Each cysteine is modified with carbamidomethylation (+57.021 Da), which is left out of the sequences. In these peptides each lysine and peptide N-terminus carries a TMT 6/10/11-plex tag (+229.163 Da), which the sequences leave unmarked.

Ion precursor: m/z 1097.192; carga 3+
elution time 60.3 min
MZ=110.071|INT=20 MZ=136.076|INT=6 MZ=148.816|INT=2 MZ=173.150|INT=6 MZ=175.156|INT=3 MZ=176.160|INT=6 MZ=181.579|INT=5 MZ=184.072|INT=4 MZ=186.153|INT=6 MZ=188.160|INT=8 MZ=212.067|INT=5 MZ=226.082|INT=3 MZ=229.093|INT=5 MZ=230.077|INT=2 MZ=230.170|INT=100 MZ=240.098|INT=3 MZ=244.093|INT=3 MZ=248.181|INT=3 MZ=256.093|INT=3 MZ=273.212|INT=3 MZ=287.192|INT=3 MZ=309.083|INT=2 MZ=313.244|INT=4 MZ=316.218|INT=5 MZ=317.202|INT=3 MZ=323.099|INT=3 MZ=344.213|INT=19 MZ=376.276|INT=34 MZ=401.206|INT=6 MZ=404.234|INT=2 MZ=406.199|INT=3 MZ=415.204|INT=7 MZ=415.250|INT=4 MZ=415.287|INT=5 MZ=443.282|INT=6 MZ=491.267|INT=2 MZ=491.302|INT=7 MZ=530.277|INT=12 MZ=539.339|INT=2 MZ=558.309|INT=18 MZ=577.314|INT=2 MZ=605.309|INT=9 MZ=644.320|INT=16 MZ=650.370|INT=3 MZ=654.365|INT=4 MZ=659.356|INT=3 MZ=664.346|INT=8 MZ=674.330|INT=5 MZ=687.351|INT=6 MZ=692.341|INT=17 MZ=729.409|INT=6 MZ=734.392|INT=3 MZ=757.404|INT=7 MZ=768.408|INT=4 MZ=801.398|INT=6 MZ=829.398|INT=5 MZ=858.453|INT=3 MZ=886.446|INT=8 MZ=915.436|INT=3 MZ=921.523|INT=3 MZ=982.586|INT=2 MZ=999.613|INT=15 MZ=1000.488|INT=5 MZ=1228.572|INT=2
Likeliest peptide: GQDNLENNNQVNNNYDTQGIM[Oxidation]EYK (highly likely)
Elemental formula: C131[13C]8H215N37[15N]2O51S
Explained intensity: 44%
Bonds covered: 10 of 23
From protein: CCAAT-box DNA binding protein subunit B (PF3D7_0618000, C6KT20)
Location: 66-89
Taxon: Plasmodium falciparum
Measured neutral mass: 3288.554 Da
Order not fixed by the main ion series: Q10-E22
Fragment assignments:
MZ=110.071|INT=20(unknown) MZ=136.076|INT=6(Y immonium) MZ=148.816|INT=2(unknown) MZ=173.150|INT=6(unknown) MZ=175.156|INT=3(unknown) MZ=176.160|INT=6(unknown) MZ=181.579|INT=5(unknown) MZ=184.072|INT=4(unknown) MZ=186.153|INT=6(unknown) MZ=188.160|INT=8(unknown) MZ=212.067|INT=5(unknown) MZ=226.082|INT=3(unknown) MZ=229.093|INT=5(unknown) MZ=230.077|INT=2(unknown) MZ=230.170|INT=100(cleaved tag) MZ=240.098|INT=3(unknown) MZ=244.093|INT=3(unknown) MZ=248.181|INT=3(unknown) MZ=256.093|INT=3(unknown) MZ=273.212|INT=3(unknown) MZ=287.192|INT=3(b1) MZ=309.083|INT=2(unknown) MZ=313.244|INT=4(unknown) MZ=316.218|INT=5(unknown) MZ=317.202|INT=3(unknown) MZ=323.099|INT=3(unknown) MZ=344.213|INT=19(unknown) MZ=376.276|INT=34(y1) MZ=401.206|INT=6(unknown) MZ=404.234|INT=2(unknown) MZ=406.199|INT=3(unknown) MZ=415.204|INT=7(unknown) MZ=415.250|INT=4(b2) MZ=415.287|INT=5(unknown) MZ=443.282|INT=6(unknown) MZ=491.267|INT=2(unknown) MZ=491.302|INT=7(unknown) MZ=530.277|INT=12(b3) MZ=539.339|INT=2(y2) MZ=558.309|INT=18(unknown) MZ=577.314|INT=2(unknown) MZ=605.309|INT=9(unknown) MZ=644.320|INT=16(b4) MZ=650.370|INT=3(y3-H2O) MZ=654.365|INT=4(unknown) MZ=659.356|INT=3(unknown) MZ=664.346|INT=8(unknown) MZ=674.330|INT=5(unknown) MZ=687.351|INT=6(unknown) MZ=692.341|INT=17(unknown) MZ=729.409|INT=6(a5) MZ=734.392|INT=3(unknown) MZ=757.404|INT=7(b5) MZ=768.408|INT=4(unknown) MZ=801.398|INT=6(unknown) MZ=829.398|INT=5(unknown) MZ=858.453|INT=3(a6) MZ=886.446|INT=8(b6) MZ=915.436|INT=3(unknown) MZ=921.523|INT=3(y6-CH4SO) MZ=982.586|INT=2(unknown) MZ=999.613|INT=15(unknown) MZ=1000.488|INT=5(b7) MZ=1228.572|INT=2(b9)

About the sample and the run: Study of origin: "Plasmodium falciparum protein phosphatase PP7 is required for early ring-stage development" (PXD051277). The sample derives from Plasmodium falciparum 3D7. Experimental condition: strain: 3D7 DiCre PP7-HA:loxP; material: schizonts (saponin-lysed parasite pellet); medium: RPMI 1640 with Albumax II in human erythrocytes; extract: SMOAC phosphopeptide enrichment, basic reversed-phase fractionation; tmt channels: vehicle (DMSO) vs rapamycin-induced PP7 disruption, 5 each; fraction: fraction 4. Proteins were digested with trypsin. Acquisition: HCD on Orbitrap Eclipse.